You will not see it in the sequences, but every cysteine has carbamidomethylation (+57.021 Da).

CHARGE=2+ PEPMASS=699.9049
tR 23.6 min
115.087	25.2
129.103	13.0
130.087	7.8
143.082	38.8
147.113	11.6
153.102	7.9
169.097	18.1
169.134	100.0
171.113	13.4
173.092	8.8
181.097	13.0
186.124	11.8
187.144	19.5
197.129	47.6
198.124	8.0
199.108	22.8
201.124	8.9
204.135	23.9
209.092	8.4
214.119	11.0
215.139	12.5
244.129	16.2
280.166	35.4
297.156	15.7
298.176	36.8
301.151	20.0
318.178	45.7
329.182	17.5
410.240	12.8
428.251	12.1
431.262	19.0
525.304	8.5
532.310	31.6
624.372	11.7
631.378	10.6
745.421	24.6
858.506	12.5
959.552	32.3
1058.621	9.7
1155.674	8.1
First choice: AATPVTINVTINGK
ID confidence: very high, 99%
Formula: C61H107N17O20
Precursor mass error: +5.3 ppm
Matched intensity: 91%
Ions assigned: y1 +K at 147.11; y2 +G at 204.14; y3 +N at 318.18; y4 +I at 431.26; y5 +T at 532.31; y6 +V at 631.38; y7 +N at 745.42; y8 +I at 858.51; y9 +T at 959.55; y10 +V at 1058.62; y11 +P at 1155.67; b2 +AA at 143.08; b3 +T at 244.13; y1-H2O at 129.10; y1-NH3 at 130.09; y2-H2O at 186.12; y3-NH3 at 301.15; a2 at 115.09; PV-CO internal at 169.13; TP-CO internal at 171.11; AT internal at 173.09; TP-H2O internal at 181.10; TI-CO internal at 187.14; PV internal at 197.13; TP internal at 199.11; VT internal at 201.12; NV internal at 214.12; TI internal at 215.14; TPV-H2O internal at 280.17; TPV internal at 298.18; TIN internal at 329.18; VTIN internal at 428.25; PVTIN internal at 525.30; PVTINV internal at 624.37

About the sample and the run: The protein sample was treated with trypsin for digestion. Instrument of acquisition: Q Exactive.